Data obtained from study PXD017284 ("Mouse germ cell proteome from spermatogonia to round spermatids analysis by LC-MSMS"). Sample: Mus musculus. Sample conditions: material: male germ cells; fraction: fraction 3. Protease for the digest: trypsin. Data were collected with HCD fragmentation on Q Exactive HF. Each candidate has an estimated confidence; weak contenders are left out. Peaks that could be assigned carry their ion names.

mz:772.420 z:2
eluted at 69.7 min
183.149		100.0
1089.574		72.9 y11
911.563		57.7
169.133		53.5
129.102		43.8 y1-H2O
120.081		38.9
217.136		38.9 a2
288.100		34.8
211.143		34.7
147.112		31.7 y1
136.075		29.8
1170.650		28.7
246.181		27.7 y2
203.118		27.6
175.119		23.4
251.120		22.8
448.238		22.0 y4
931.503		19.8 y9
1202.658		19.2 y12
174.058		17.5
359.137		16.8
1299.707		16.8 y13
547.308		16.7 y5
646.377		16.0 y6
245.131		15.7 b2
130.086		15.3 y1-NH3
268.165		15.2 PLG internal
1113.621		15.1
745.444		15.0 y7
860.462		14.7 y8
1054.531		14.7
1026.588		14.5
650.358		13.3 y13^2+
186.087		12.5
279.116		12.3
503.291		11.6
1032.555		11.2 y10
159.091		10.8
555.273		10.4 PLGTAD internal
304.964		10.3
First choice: LMPLGTADVVVSDVK, probability 0.99
Modified residues: none
Chemical formula: C68H118N16O22S
Calculated monoisotopic mass: 1542.8327 Da
Matched intensity: 43%
Protein match: Multivesicular body subunit 12A (Mvb12a, Q78HU3)
Location: 107-121
Stretches of unproven order: L1-M2, S12-D13